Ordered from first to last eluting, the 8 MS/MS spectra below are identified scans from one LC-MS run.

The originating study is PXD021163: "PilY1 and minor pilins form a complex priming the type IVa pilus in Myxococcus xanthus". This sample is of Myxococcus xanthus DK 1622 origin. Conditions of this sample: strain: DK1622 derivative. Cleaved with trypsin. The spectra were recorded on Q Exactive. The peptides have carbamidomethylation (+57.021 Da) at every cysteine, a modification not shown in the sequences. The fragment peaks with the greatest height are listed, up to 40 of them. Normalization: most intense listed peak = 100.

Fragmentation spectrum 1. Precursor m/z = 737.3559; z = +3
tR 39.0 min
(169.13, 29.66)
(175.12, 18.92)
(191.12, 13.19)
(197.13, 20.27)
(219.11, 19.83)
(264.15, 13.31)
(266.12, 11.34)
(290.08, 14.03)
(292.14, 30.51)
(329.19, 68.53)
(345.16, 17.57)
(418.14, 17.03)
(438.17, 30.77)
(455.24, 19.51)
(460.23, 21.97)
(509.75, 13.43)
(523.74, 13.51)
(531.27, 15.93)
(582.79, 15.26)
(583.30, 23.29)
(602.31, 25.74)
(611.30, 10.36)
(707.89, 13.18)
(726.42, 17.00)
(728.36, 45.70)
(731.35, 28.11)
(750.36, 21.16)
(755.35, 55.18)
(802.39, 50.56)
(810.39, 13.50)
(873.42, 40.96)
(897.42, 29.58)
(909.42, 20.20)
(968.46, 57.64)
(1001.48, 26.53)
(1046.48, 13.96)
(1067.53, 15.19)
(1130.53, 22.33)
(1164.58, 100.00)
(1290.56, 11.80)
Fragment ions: 175.12: y1 | 611.30: y5 | 810.39: y7 | 897.42: y8 | 968.46: y9 | 1067.53: y10 | 1164.58: y11 | 582.79: y11++ | 728.36: y14++ | 219.11: b2 | 455.24: b4 | 583.30: b5 | 755.35: b7 | 909.42: b9 | 1046.48: b10 | 523.74: b10++ | 191.12: a2 | 731.35: prec-H2O+++ | 169.13: internal PV-CO | 197.13: internal PV | 266.12: internal HQ | 292.14: internal PGH | 438.17: internal HQGD
Likeliest peptide: AFVHQGDPGHPVASAQGTFMR
Probability: 0.99
Intensity explained: 61% | Bond coverage: 12 of 20 | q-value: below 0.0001 | Neutral mass: 2209.046 Da
Looks chimeric with: ALCEQAAEAAMPGR [z=2] - 329.19: y3 | 345.16: b3 | 460.23: y4 | 531.27: y5 | 802.39: y8 | 873.42: y9 | 1001.48: y10 | 1130.53: y11 | 1290.56: y12

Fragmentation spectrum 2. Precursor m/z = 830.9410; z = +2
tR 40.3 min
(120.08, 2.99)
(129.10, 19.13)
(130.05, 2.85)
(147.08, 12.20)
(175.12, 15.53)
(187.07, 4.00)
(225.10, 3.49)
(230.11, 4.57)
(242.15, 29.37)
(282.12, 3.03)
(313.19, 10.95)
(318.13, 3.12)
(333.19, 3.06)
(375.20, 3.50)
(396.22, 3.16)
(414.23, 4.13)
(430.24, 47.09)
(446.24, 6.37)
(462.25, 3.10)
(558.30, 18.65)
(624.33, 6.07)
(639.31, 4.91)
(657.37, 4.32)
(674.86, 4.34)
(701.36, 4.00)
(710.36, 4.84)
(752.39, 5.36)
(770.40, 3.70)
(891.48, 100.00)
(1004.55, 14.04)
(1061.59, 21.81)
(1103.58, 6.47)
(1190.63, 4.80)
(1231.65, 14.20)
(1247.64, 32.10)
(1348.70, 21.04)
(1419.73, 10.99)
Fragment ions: 175.12: y1 | 333.19: y3 | 430.24: y4 | 558.30: y5 | 657.37: y6 | 891.48: y8 | 446.24: y8++ | 1004.55: y9 | 1061.59: y10 | 1190.63: y11 | 1247.64: y12 | 624.33: y12++ | 1348.70: y13 | 674.86: y13++ | 1419.73: y14 | 710.36: y14++ | 242.15: b3 | 313.19: b4 | 414.23: b5 | 770.40: b9 | 1103.58: b12 | 1231.65: b13 | 701.36: y14-H2O++ | 396.22: b5-H2O | 639.31: b8-H2O | 752.39: b9-H2O | 187.07: internal GE | 230.11: internal ATG | 462.25: internal PHVQ
Likeliest peptide: GALATGEGLPHVQPGTR
Probability: 0.99
Intensity explained: 89% | Bond coverage: 12 of 16 | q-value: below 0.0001 | Neutral mass: 1659.867 Da

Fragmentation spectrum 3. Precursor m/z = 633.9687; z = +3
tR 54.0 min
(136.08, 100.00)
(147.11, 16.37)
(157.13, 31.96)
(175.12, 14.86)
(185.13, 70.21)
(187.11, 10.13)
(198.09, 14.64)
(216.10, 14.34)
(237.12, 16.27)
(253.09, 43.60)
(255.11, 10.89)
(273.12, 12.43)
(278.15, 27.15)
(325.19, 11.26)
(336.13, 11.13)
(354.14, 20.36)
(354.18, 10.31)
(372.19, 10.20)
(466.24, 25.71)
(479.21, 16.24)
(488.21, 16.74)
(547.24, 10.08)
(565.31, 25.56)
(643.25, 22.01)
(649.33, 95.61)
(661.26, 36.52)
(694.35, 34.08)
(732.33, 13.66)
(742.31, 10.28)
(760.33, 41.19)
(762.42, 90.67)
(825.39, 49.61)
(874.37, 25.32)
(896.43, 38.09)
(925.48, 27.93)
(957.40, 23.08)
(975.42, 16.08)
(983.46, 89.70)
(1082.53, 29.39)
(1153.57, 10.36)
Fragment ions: 147.11: y1 | 278.15: y2 | 649.33: y6 | 762.42: y7 | 925.48: y8 | 253.09: b2 | 354.14: b3 | 661.26: b6 | 760.33: b7 | 874.37: b8 | 975.42: b9 | 488.21: b9++ | 336.13: b3-H2O | 643.25: b6-H2O | 742.31: b7-H2O | 957.40: b9-H2O | 479.21: b9-H2O++ | 732.33: a7 | 198.09: internal NT-H2O | 216.10: internal NT | 255.11: internal GNT-H2O | 273.12: internal GNT | 372.19: internal GVNT | 136.08: immonium Y
Likeliest peptide: DHTYSGVNTYLGNTVMK
Probability: 0.99
Intensity explained: 60% | Bond coverage: 10 of 16 | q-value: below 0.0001 | Neutral mass: 1898.884 Da

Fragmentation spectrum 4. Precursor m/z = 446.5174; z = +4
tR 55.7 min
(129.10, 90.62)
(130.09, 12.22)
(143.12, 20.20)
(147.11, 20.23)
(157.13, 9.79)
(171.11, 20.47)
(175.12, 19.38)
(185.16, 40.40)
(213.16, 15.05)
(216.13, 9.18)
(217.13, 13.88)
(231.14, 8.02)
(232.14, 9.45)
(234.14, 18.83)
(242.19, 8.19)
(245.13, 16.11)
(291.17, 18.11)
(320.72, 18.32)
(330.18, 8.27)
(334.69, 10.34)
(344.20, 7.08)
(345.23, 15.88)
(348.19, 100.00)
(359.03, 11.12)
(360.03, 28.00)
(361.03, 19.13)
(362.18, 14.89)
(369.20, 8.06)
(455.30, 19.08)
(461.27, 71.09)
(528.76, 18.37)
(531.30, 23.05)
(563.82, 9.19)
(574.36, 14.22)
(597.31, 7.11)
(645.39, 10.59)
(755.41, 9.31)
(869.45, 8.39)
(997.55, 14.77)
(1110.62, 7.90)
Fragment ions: 147.11: y1 | 234.14: y2 | 291.17: y3 | 348.19: y4 | 461.27: y5 | 231.14: y5++ | 574.36: y6 | 645.39: y7 | 213.16: b2 | 455.30: b4 | 129.10: y1-H2O | 130.09: y1-NH3 | 216.13: y2-H2O | 330.18: y4-H2O | 185.16: a2 | 143.12: internal VA-CO | 171.11: internal VA | 217.13: internal PF-CO | 242.19: internal LK | 245.13: internal PF | 344.20: internal PFV
Likeliest peptide: VLKNPDKPFVAILGGSK
Probability: 0.99
Intensity explained: 67% | Bond coverage: 9 of 16 | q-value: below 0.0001 | Neutral mass: 1782.040 Da

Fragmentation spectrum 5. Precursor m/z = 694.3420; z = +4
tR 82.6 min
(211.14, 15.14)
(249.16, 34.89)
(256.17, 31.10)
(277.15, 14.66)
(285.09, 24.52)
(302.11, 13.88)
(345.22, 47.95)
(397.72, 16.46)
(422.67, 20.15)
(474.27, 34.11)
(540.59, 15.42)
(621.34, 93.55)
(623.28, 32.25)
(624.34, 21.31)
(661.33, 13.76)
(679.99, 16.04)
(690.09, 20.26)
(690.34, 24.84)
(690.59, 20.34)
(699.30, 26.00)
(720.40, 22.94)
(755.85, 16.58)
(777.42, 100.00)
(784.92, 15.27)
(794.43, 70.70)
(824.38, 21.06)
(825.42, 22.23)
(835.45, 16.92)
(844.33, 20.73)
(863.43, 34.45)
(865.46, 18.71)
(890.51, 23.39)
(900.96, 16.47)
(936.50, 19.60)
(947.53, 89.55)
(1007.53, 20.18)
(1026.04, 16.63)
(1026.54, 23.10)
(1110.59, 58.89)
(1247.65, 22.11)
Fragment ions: 345.22: y3 | 474.27: y4 | 621.34: y5 | 720.40: y6 | 777.42: y7 | 890.51: y8 | 947.53: y9 | 1110.59: y10 | 1247.65: y11 | 624.34: y11++ | 784.92: y14++ | 835.45: y15++ | 900.96: y16++ | 1026.04: y18++ | 863.43: y23+++ | 302.11: b2 | 690.09: prec-NH3++++ | 690.34: prec-NH3++++ isotope | 690.59: prec-NH3++++ 2nd isotope | 1026.54: y18++ isotope
Likeliest peptide: WDEGHVHLMTHALHYGLGVFEGIR
Probability: 0.90
Intensity explained: 60% | Bond coverage: 15 of 23 | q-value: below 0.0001 | Neutral mass: 2773.339 Da

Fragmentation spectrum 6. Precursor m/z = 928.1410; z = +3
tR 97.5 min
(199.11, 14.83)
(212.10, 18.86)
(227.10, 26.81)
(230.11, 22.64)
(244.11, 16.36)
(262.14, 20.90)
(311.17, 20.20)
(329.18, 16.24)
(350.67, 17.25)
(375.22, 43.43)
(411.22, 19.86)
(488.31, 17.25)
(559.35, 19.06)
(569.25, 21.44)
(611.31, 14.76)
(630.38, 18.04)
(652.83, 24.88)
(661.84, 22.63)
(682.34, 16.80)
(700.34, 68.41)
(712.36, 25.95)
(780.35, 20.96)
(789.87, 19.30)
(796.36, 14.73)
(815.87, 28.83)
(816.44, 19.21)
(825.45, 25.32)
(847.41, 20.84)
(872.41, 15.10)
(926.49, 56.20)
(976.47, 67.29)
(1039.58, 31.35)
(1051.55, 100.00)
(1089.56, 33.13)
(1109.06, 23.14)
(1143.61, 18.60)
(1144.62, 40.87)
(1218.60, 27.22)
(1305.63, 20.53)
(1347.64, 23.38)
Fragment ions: 262.14: y2 | 375.22: y3 | 488.31: y4 | 559.35: y5 | 630.38: y6 | 816.44: y8 | 976.47: y9 | 1089.56: y10 | 1218.60: y11 | 1347.64: y12 | 230.11: b2 | 329.18: b3 | 661.84: b12++ | 212.10: b2-H2O | 311.17: b3-H2O | 411.22: b4-NH3 | 1305.63: b12-NH3 | 652.83: b12-H2O++
Likeliest peptide: QTVVVSSHNLQELEELCDAAAILDK
Probability: 0.90
Intensity explained: 42% | Bond coverage: 13 of 24 | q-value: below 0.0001 | Neutral mass: 2781.401 Da

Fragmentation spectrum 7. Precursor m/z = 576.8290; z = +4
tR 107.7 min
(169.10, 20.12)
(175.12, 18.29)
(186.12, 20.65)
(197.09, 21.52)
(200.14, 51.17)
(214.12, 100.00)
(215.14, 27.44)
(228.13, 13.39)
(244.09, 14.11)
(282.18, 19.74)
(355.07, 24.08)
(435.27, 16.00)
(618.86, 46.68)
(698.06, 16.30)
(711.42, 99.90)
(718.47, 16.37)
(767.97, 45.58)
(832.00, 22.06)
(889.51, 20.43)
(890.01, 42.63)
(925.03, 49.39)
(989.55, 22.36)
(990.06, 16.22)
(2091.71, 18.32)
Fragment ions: 175.12: y1 | 618.86: y10++ | 711.42: y12++ | 767.97: y13++ | 832.00: y14++ | 889.51: y15++ | 925.03: y16++ | 989.55: y17++ | 214.12: b2 | 197.09: b2-NH3 | 186.12: a2 | 200.14: internal NL-CO | 228.13: internal NL | 244.09: internal DQ | 890.01: y15++ isotope
Likeliest peptide: VNLEADQIGKYVARLFALQR
Probability: 0.90
Intensity explained: 77% | Bond coverage: 9 of 19 | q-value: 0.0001 | Neutral mass: 2303.287 Da

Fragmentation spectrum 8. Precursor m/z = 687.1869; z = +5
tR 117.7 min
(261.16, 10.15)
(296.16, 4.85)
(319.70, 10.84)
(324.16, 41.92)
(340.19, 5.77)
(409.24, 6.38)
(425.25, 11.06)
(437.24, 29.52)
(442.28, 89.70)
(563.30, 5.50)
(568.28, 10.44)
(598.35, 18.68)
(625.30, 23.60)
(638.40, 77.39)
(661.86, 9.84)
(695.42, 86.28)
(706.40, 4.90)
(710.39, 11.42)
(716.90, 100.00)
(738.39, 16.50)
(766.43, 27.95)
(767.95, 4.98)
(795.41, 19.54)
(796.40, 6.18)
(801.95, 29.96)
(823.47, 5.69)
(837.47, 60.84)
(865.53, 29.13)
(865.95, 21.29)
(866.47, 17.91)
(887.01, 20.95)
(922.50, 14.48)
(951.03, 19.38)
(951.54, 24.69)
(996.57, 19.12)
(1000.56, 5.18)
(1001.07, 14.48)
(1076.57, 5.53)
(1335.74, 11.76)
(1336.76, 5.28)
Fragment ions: 442.28: y4 | 638.40: y6 | 319.70: y6++ | 695.42: y7 | 865.53: y9 | 996.57: y10 | 1335.74: y13 | 716.90: y14++ | 598.35: b6 | 766.43: b14++ | 801.95: b15++ | 837.47: b16++ | 887.01: b17++ | 951.03: b19++ | 1000.56: b20++ | 261.16: internal FI | 324.16: internal PPE | 340.19: internal PEI | 437.24: internal PPEI | 568.28: internal PPEIM | 625.30: internal PPEIMG | 951.54: b19++ isotope
Likeliest peptide: AKELGVKPLGYFIDAAVAGVPPEIMGIGPVPAVR
Probability: 0.90
Intensity explained: 80% | Bond coverage: 13 of 33 | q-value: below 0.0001 | Neutral mass: 3430.898 Da